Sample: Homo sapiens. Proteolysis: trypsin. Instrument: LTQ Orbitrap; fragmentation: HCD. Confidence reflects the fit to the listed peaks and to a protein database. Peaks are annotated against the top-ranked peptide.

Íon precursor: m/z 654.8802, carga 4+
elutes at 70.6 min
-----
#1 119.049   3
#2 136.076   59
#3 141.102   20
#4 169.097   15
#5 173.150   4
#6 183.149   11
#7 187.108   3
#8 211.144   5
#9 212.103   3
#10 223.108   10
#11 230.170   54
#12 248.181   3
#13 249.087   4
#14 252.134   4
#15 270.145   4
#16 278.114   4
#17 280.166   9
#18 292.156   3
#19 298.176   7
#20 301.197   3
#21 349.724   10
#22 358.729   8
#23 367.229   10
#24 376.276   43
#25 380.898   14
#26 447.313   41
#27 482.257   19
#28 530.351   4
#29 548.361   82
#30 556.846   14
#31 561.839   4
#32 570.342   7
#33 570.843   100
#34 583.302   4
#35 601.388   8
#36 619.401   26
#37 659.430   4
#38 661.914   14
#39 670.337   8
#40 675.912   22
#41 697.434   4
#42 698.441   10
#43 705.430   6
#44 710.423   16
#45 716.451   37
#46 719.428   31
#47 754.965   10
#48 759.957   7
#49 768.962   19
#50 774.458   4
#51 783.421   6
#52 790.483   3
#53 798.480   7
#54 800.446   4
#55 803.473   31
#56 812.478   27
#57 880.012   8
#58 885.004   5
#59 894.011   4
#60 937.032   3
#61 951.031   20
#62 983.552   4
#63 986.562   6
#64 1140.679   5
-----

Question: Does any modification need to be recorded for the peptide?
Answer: Yes, specifically a TMT 6/10/11-plex tag on the N-terminus, a TMT 6/10/11-plex tag on K6 and a TMT 6/10/11-plex tag on K18.

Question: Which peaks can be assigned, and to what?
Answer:
  570.843 b6++
  548.361 y3
  136.076 immonium Y
  230.170 intact tag
  376.276 y1
  447.313 y2
  716.451 y5
  719.428 b9++
  803.473 b11-H2O++
  812.478 b11++
  619.401 y4
  675.912 b8++
  951.031 b13++
  141.102 PA-CO internal
  482.257 b2
  768.962 b10++
  710.423 b9-H2O++
  169.097 PA internal
  380.898 b6+++
  183.149 PI-CO internal
  367.229 b1
  349.724 y5-H2O++
  698.441 y5-H2O
  280.166 PIS-H2O internal
  670.337 b4
  358.729 y5++
  601.388 y4-H2O
  298.176 PIS internal
  759.957 b10-H2O++
  783.421 b5
  885.004 b12-H2O++
  211.144 PI internal
  1140.679 b6
  278.114 YN internal
  270.145 PAT internal
  530.351 y3-H2O
  894.011 b12++
  659.430 TSLK[+229.1629] internal
  583.302 b3
  561.839 b6-H2O++
  252.134 PAT-H2O internal
  187.108 SV internal
  301.197 y4-H2O++
  292.156 b3++
  212.103 NP internal

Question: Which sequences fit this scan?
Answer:
#1 [+229.1629]-HDTSLK[+229.1629]PISVSYNPATAK[+229.1629], probability 0.99

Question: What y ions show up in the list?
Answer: y1, y2, y3, y4 and y5.

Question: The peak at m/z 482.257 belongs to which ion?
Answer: Assignment for m/z 482.257: b2, i.e. the first 2 residues (HD), charge 1+.